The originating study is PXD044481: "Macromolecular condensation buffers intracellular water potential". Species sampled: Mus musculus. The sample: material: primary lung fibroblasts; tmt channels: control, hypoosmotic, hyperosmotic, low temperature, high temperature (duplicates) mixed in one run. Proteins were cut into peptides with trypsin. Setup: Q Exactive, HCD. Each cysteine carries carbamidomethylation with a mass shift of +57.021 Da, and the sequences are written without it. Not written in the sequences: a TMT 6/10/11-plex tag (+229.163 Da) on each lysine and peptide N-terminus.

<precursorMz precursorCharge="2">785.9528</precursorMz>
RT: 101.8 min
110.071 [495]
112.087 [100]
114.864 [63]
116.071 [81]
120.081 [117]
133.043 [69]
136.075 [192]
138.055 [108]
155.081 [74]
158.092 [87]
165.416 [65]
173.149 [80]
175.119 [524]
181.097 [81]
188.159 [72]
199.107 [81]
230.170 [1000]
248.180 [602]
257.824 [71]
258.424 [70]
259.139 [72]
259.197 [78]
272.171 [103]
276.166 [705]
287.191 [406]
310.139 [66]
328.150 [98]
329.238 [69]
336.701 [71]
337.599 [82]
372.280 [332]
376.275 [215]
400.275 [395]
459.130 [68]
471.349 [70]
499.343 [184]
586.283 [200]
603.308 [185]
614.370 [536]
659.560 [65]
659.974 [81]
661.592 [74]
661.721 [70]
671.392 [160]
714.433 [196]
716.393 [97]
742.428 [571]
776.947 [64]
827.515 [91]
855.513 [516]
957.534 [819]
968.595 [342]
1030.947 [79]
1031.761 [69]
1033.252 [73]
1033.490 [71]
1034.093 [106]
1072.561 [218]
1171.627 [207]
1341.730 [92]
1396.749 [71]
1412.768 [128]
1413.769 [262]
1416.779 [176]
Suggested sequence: GIVDGAILPTETR
Estimated confidence: almost certain, 99%
Calculated monoisotopic mass: 1569.8929 Da; Precursor mass error: -1.2 ppm; Intensity explained: 67%; Backbone bonds with an ion: 10 of 12; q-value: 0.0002; Taxon: Mus musculus; Precursor neutral mass: 1569.891 Da; Order not fixed by the main ion series: P9-E11
Matched peaks: 112.087 immonium R-NH3, 158.092 y1-NH3, 175.119 y1, 181.097 int(PT-H2O), 199.107 int(PT), 230.170 whole tag, 259.139 y2-NH3, 259.197 a1, 276.166 y2, 287.191 b1, 310.139 int(PTE-H2O), 328.150 int(PTE), 372.280 a2, 400.275 b2, 471.349 a3, 499.343 b3, 586.283 y5-NH3, 603.308 y5, 614.370 b4, 671.392 b5, 714.433 a6, 716.393 y6, 742.428 b6, 776.947 precursor-H2O++, 827.515 a7, 855.513 b7, 957.534 y9, 968.595 b8, 1072.561 y10, 1171.627 y11